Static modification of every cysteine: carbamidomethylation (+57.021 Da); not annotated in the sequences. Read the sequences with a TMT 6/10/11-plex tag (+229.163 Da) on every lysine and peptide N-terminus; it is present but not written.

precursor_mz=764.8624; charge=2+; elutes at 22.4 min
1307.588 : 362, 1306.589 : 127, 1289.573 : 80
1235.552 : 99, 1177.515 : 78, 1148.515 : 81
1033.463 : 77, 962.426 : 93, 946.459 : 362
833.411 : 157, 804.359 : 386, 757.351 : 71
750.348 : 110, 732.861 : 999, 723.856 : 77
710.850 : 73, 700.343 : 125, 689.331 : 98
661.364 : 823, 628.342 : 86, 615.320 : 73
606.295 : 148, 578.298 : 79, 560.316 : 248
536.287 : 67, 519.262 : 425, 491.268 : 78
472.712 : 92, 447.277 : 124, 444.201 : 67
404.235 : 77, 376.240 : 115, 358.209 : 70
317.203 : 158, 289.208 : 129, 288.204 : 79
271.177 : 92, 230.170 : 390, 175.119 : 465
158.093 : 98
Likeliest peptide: SSDSM(ox)DTGAGSIR - high, 99%
Modifications: oxidation on M5; Elemental formula: C56[13C]4H102N17[15N]O26S; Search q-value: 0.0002; Protein's organism: Mus musculus; Neutral mass: 1527.710 Da; Specificity: one end was not made by the enzyme; Residues whose order the peaks leave open: M5-D6, G8-S11
Identified fragments: 175.119 (y1), 288.204 (y2), 560.316 (y6), 661.364 (y7), 317.203 (b1), 404.235 (b2), 519.262 (b3), 606.295 (b4), 158.093 (y1-NH3), 271.177 (y2-NH3), 358.209 (y3-NH3), 946.459 (y10-CH4SO), 1148.515 (y12-CH4SO), 689.331 (b5-CH4SO), 804.359 (b6-CH4SO), 962.426 (b8-CH4SO), 1033.463 (b9-CH4SO), 1177.515 (b11-CH4SO), 289.208 (a1), 376.240 (a2), 491.268 (a3), 578.298 (a4), 732.861 (prec-CH4SO^2), 230.170 (intact tag)

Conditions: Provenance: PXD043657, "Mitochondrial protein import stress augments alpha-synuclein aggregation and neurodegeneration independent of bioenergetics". Organism of origin: Mus musculus. Sample details: material: spinal cord, Triton X-100 insoluble fraction; extract: 0.5% Triton X-100 insoluble fraction. The proteins had been digested by trypsin. MS used: Orbitrap Fusion Lumos.